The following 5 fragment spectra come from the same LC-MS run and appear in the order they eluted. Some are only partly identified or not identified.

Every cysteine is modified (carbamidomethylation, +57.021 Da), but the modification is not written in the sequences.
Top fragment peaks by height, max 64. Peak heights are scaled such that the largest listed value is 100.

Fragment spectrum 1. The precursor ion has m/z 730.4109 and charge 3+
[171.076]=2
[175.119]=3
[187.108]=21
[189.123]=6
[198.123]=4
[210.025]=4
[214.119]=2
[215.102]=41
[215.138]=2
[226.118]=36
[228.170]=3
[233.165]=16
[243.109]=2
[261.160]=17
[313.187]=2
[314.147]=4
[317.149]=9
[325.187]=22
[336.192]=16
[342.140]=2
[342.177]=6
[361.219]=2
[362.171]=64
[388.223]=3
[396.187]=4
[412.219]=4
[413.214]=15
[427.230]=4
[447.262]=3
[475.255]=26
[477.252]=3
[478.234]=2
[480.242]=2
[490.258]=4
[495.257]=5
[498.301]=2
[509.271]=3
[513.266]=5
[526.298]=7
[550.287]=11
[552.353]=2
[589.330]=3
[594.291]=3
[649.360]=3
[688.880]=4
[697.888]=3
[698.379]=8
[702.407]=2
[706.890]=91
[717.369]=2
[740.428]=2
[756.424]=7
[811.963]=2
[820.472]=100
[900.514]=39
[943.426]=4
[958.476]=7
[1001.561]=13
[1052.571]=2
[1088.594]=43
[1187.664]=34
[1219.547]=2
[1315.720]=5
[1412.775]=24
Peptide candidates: {"RYTKKVPQVSTPTLVEVSR with an M+1 precursor": "about even", "R[Deamidated]YTKKVPQVSTPTLVEVSR": "less likely"}
Annotated peaks for the first candidate:
[171.076]=2 "unknown"
[175.119]=3 "y1"
[187.108]=21 "int. VS"
[189.123]=6 "unknown"
[198.123]=4 "int. PQ-CO"
[210.025]=4 "unknown"
[214.119]=2 "unknown"
[215.102]=41 "unknown"
[215.138]=2 "int. TL"
[226.118]=36 "int. PQ"
[228.170]=3 "int. KV"
[233.165]=16 "unknown"
[243.109]=2 "unknown"
[261.160]=17 "unknown"
[313.187]=2 "unknown"
[314.147]=4 "unknown"
[317.149]=9 "unknown"
[325.187]=22 "int. VPQ"
[336.192]=16 "unknown"
[342.140]=2 "unknown"
[342.177]=6 "unknown"
[361.219]=2 "y3"
[362.171]=64 "unknown"
[388.223]=3 "unknown"
[396.187]=4 "unknown"
[412.219]=4 "int. PQVS"
[413.214]=15 "unknown"
[427.230]=4 "unknown"
[447.262]=3 "unknown"
[475.255]=26 "unknown"
[477.252]=3 "unknown"
[478.234]=2 "unknown"
[480.242]=2 "unknown"
[490.258]=4 "y4"
[495.257]=5 "unknown"
[498.301]=2 "unknown"
[509.271]=3 "unknown"
[513.266]=5 "int. PQVST"
[526.298]=7 "unknown"
[550.287]=11 "unknown"
[552.353]=2 "unknown"
[589.330]=3 "y5"
[594.291]=3 "unknown"
[649.360]=3 "y12-H2O 2+"
[688.880]=4 "unknown"
[697.888]=3 "y13-H2O 2+"
[698.379]=8 "y13-NH3 2+"
[702.407]=2 "y6"
[706.890]=91 "y13 2+"
[717.369]=2 "unknown"
[740.428]=2 "unknown"
[756.424]=7 "y14 2+"
[811.963]=2 "y15-NH3 2+"
[820.472]=100 "y15 2+"
[900.514]=39 "y8"
[943.426]=4 "unknown"
[958.476]=7 "unknown"
[1001.561]=13 "y9"
[1052.571]=2 "unknown"
[1088.594]=43 "y10"
[1187.664]=34 "y11"
[1219.547]=2 "unknown"
[1315.720]=5 "y12"
[1412.775]=24 "y13"

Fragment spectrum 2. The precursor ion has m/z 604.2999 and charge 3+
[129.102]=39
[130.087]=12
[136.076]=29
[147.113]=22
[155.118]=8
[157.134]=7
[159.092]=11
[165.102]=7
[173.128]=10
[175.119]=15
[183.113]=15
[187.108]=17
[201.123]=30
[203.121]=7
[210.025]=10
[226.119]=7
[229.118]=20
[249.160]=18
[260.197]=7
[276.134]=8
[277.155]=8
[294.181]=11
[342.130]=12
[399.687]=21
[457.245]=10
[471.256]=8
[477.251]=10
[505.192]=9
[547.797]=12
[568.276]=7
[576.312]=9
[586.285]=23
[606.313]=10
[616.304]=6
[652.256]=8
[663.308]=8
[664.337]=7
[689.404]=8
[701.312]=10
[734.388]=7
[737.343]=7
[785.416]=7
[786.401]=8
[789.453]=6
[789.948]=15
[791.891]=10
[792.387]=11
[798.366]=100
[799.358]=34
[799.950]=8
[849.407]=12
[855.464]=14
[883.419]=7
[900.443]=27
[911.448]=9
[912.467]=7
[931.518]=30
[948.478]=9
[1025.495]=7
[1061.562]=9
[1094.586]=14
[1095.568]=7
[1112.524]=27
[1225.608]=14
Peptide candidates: {"LDN[Deamidated]NKISNIPDEYFK": "more likely than not", "LDNN[Deamidated]KISNIPDEYFK": "less likely"}
The peaks do not settle the modification site.
Annotated peaks for the first candidate:
[129.102]=39 "y1-H2O"
[130.087]=12 "y1-NH3"
[136.076]=29 "immonium Y"
[147.113]=22 "y1"
[155.118]=8 "unknown"
[157.134]=7 "unknown"
[159.092]=11 "unknown"
[165.102]=7 "unknown"
[173.128]=10 "unknown"
[175.119]=15 "unknown"
[183.113]=15 "unknown"
[187.108]=17 "unknown"
[201.123]=30 "a2"
[203.121]=7 "unknown"
[210.025]=10 "unknown"
[226.119]=7 "unknown"
[229.118]=20 "b2"
[249.160]=18 "unknown"
[260.197]=7 "unknown"
[276.134]=8 "unknown"
[277.155]=8 "y2-NH3"
[294.181]=11 "y2"
[342.130]=12 "int. PDE"
[399.687]=21 "y6 2+"
[457.245]=10 "y3"
[471.256]=8 "int. N[Deamidated]NKI"
[477.251]=10 "unknown"
[505.192]=9 "int. PDEY"
[547.797]=12 "unknown"
[568.276]=7 "b5-H2O"
[576.312]=9 "unknown"
[586.285]=23 "b5"
[606.313]=10 "unknown"
[616.304]=6 "unknown"
[652.256]=8 "unknown"
[663.308]=8 "unknown"
[664.337]=7 "unknown"
[689.404]=8 "unknown"
[701.312]=10 "y5"
[734.388]=7 "unknown"
[737.343]=7 "unknown"
[785.416]=7 "unknown"
[786.401]=8 "b7"
[789.453]=6 "unknown"
[789.948]=15 "unknown"
[791.891]=10 "y13 2+"
[792.387]=11 "y13 2+ 13C"
[798.366]=100 "y6"
[799.358]=34 "unknown"
[799.950]=8 "unknown"
[849.407]=12 "y14 2+"
[855.464]=14 "unknown"
[883.419]=7 "b8-NH3"
[900.443]=27 "b8"
[911.448]=9 "y7"
[912.467]=7 "unknown"
[931.518]=30 "unknown"
[948.478]=9 "unknown"
[1025.495]=7 "y8"
[1061.562]=9 "unknown"
[1094.586]=14 "unknown"
[1095.568]=7 "unknown"
[1112.524]=27 "y9"
[1225.608]=14 "b11"

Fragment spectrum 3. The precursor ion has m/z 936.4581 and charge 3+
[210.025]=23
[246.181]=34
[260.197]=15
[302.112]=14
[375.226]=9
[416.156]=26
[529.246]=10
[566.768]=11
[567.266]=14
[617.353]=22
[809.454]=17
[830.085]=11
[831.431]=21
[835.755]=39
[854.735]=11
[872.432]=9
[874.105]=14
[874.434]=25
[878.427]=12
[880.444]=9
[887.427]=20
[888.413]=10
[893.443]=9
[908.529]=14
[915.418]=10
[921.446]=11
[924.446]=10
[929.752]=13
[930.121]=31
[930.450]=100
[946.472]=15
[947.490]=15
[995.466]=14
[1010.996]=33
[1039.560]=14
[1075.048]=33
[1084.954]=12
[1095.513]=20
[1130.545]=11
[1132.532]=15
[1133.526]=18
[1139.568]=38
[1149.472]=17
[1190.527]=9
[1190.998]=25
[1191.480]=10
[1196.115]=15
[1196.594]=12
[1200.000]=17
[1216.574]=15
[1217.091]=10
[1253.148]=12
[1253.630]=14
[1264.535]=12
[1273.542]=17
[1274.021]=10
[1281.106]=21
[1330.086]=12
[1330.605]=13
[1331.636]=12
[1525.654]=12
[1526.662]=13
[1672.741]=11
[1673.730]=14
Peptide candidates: {"WDNLEKETEGLRQEMSKDLEEVK with an M+1 precursor": "highly likely"}
Annotated peaks:
[210.025]=23 "unknown"
[246.181]=34 "y2"
[260.197]=15 "unknown"
[302.112]=14 "b2"
[375.226]=9 "y3"
[416.156]=26 "b3"
[529.246]=10 "b4"
[566.768]=11 "unknown"
[567.266]=14 "unknown"
[617.353]=22 "y5"
[809.454]=17 "unknown"
[830.085]=11 "unknown"
[831.431]=21 "y14 2+"
[835.755]=39 "y21 3+"
[854.735]=11 "unknown"
[872.432]=9 "unknown"
[874.105]=14 "y22 3+"
[874.434]=25 "y22 3+ 13C"
[878.427]=12 "unknown"
[880.444]=9 "unknown"
[887.427]=20 "y15-NH3 2+"
[888.413]=10 "unknown"
[893.443]=9 "unknown"
[908.529]=14 "unknown"
[915.418]=10 "b7"
[921.446]=11 "b15-H2O 2+"
[924.446]=10 "unknown"
[929.752]=13 "unknown"
[930.121]=31 "precursor-H2O 3+"
[930.450]=100 "b15 2+"
[946.472]=15 "y16 2+"
[947.490]=15 "y8"
[995.466]=14 "unknown"
[1010.996]=33 "y17 2+"
[1039.560]=14 "unknown"
[1075.048]=33 "y18 2+"
[1084.954]=12 "unknown"
[1095.513]=20 "b18 2+"
[1130.545]=11 "y19-H2O 2+"
[1132.532]=15 "unknown"
[1133.526]=18 "unknown"
[1139.568]=38 "y19 2+"
[1149.472]=17 "unknown"
[1190.527]=9 "unknown"
[1190.998]=25 "unknown"
[1191.480]=10 "unknown"
[1196.115]=15 "y20 2+"
[1196.594]=12 "unknown"
[1200.000]=17 "unknown"
[1216.574]=15 "b20 2+"
[1217.091]=10 "unknown"
[1253.148]=12 "y21 2+"
[1253.630]=14 "unknown"
[1264.535]=12 "unknown"
[1273.542]=17 "unknown"
[1274.021]=10 "unknown"
[1281.106]=21 "b21 2+"
[1330.086]=12 "unknown"
[1330.605]=13 "b22 2+"
[1331.636]=12 "unknown"
[1525.654]=12 "unknown"
[1526.662]=13 "unknown"
[1672.741]=11 "unknown"
[1673.730]=14 "unknown"

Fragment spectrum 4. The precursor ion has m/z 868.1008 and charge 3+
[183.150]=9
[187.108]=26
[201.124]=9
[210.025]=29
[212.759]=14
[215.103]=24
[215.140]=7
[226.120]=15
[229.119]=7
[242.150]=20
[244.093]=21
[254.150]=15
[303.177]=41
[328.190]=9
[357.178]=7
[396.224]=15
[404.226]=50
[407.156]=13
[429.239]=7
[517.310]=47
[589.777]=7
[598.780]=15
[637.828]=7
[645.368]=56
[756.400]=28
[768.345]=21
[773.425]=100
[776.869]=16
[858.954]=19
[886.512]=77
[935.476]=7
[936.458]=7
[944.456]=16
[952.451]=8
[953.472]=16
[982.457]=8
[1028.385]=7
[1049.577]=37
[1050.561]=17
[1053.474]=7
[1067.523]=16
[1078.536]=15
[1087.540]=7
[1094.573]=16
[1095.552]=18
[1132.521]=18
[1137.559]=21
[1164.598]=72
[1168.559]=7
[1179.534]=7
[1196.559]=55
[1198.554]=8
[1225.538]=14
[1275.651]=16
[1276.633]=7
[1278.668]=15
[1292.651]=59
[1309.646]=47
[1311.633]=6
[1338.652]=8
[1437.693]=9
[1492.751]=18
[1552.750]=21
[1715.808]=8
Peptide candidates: {"VDITATNHTNEIQDYLQQLTGAR with an M+1 precursor": "highly likely"}
Annotated peaks:
[183.150]=9 "unknown"
[187.108]=26 "a2"
[201.124]=9 "int. DI-CO"
[210.025]=29 "unknown"
[212.759]=14 "unknown"
[215.103]=24 "b2"
[215.140]=7 "int. IT"
[226.120]=15 "unknown"
[229.119]=7 "int. DI"
[242.150]=20 "int. IQ"
[244.093]=21 "int. NE"
[254.150]=15 "unknown"
[303.177]=41 "y3"
[328.190]=9 "b3"
[357.178]=7 "int. NEI"
[396.224]=15 "unknown"
[404.226]=50 "y4"
[407.156]=13 "int. QDY"
[429.239]=7 "b4"
[517.310]=47 "y5"
[589.777]=7 "b11-H2O 2+"
[598.780]=15 "b11 2+"
[637.828]=7 "y11-H2O 2+"
[645.368]=56 "y6"
[756.400]=28 "y7-NH3"
[768.345]=21 "b14-NH3 2+"
[773.425]=100 "y7"
[776.869]=16 "b14 2+"
[858.954]=19 "unknown"
[886.512]=77 "y8"
[935.476]=7 "b9-H2O"
[936.458]=7 "b9-NH3"
[944.456]=16 "unknown"
[952.451]=8 "unknown"
[953.472]=16 "b9"
[982.457]=8 "unknown"
[1028.385]=7 "unknown"
[1049.577]=37 "y9"
[1050.561]=17 "unknown"
[1053.474]=7 "unknown"
[1067.523]=16 "b10"
[1078.536]=15 "y19-NH3 2+"
[1087.540]=7 "unknown"
[1094.573]=16 "unknown"
[1095.552]=18 "unknown"
[1132.521]=18 "unknown"
[1137.559]=21 "y20 2+"
[1164.598]=72 "y10"
[1168.559]=7 "a11"
[1179.534]=7 "b11-NH3"
[1196.559]=55 "b11"
[1198.554]=8 "unknown"
[1225.538]=14 "unknown"
[1275.651]=16 "y11-NH3"
[1276.633]=7 "unknown"
[1278.668]=15 "unknown"
[1292.651]=59 "y11"
[1309.646]=47 "b12"
[1311.633]=6 "unknown"
[1338.652]=8 "unknown"
[1437.693]=9 "b13"
[1492.751]=18 "unknown"
[1552.750]=21 "b14"
[1715.808]=8 "b15"

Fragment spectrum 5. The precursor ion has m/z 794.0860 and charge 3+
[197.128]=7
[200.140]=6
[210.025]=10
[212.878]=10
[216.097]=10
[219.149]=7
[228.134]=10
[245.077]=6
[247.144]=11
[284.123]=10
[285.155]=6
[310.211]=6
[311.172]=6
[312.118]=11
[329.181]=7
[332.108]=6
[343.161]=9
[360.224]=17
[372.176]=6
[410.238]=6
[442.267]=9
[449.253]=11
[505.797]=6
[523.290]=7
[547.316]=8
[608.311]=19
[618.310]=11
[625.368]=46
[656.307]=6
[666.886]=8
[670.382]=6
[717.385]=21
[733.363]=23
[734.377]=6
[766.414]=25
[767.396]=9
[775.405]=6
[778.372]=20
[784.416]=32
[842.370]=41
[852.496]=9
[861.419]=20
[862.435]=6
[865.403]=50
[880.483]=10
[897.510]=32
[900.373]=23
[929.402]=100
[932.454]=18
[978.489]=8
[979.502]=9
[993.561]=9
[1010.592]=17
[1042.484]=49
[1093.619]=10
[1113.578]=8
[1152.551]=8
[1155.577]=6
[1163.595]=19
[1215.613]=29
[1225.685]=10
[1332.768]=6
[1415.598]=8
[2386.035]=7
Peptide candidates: {"VGADINTILITNLLSGM[Oxidation]DYNVK": "almost certain"}
Annotated peaks:
[197.128]=7 "unknown"
[200.140]=6 "a3"
[210.025]=10 "unknown"
[212.878]=10 "unknown"
[216.097]=10 "int. NT"
[219.149]=7 "unknown"
[228.134]=10 "b3"
[245.077]=6 "unknown"
[247.144]=11 "unknown"
[284.123]=10 "unknown"
[285.155]=6 "unknown"
[310.211]=6 "unknown"
[311.172]=6 "int. INT-H2O"
[312.118]=11 "unknown"
[329.181]=7 "int. INT"
[332.108]=6 "unknown"
[343.161]=9 "b4"
[360.224]=17 "y3"
[372.176]=6 "unknown"
[410.238]=6 "unknown"
[442.267]=9 "int. INTI"
[449.253]=11 "unknown"
[505.797]=6 "unknown"
[523.290]=7 "y4"
[547.316]=8 "unknown"
[608.311]=19 "unknown"
[618.310]=11 "unknown"
[625.368]=46 "unknown"
[656.307]=6 "unknown"
[666.886]=8 "unknown"
[670.382]=6 "unknown"
[717.385]=21 "unknown"
[733.363]=23 "y13-H2O 2+"
[734.377]=6 "unknown"
[766.414]=25 "b8-H2O"
[767.396]=9 "b8-NH3"
[775.405]=6 "unknown"
[778.372]=20 "y7-CH4SO"
[784.416]=32 "b8"
[842.370]=41 "y7"
[852.496]=9 "unknown"
[861.419]=20 "unknown"
[862.435]=6 "unknown"
[865.403]=50 "y8-CH4SO"
[880.483]=10 "b9-NH3"
[897.510]=32 "b9"
[900.373]=23 "unknown"
[929.402]=100 "y8"
[932.454]=18 "unknown"
[978.489]=8 "y9-CH4SO"
[979.502]=9 "unknown"
[993.561]=9 "b10-NH3"
[1010.592]=17 "b10"
[1042.484]=49 "y9"
[1093.619]=10 "b11-H2O"
[1113.578]=8 "unknown"
[1152.551]=8 "unknown"
[1155.577]=6 "y10"
[1163.595]=19 "unknown"
[1215.613]=29 "unknown"
[1225.685]=10 "b12"
[1332.768]=6 "unknown"
[1415.598]=8 "unknown"
[2386.035]=7 "unknown"

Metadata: Organism(s): Homo sapiens. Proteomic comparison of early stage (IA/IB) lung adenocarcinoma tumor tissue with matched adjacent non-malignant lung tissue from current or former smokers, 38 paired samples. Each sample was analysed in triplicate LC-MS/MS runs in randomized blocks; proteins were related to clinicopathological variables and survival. Recorded for this sample: material: lung tissue; clinical group: lung adenocarcinoma tumor; method: nanoLC-MS/MS, Q Exactive Plus, data-dependent, label-free. Fragment ions were generated by HCD.